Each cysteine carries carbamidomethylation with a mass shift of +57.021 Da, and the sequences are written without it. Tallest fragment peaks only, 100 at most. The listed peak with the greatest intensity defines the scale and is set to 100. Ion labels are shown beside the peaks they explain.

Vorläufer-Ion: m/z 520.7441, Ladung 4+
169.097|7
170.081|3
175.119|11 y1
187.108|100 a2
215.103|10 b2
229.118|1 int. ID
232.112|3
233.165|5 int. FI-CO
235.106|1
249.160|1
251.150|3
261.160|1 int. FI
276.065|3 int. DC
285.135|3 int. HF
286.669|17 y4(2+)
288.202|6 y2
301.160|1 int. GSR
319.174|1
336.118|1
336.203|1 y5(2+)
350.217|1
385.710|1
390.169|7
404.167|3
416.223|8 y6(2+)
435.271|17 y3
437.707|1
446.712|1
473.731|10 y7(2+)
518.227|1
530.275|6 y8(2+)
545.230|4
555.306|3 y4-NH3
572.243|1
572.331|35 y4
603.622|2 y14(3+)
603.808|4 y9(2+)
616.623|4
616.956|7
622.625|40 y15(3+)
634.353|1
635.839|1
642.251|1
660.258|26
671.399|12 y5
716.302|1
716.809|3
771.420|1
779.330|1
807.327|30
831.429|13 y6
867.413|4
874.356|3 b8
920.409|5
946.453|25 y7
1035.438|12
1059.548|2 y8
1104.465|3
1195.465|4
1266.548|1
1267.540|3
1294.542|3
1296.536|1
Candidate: DVGSRDEDFIDCVHFIR
How sure: almost certain
PTMs: only the fixed ones
Error: -0.3 ppm
Matched intensity: 68%
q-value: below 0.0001
Protein match: Alanine--glyoxylate aminotransferase (NEMVEDRAFT_v1g170730, A7SHM7)
Protein positions: 73-89
Taxon: Nematostella vectensis
Measured neutral mass: 2078.947 Da
Stretches of unproven order: D1-V2, S4-D8

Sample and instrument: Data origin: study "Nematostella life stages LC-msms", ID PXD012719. This sample is of Nematostella vectensis origin. The proteins were cleaved with trypsin. Instrument: Q Exactive; fragmentation: HCD.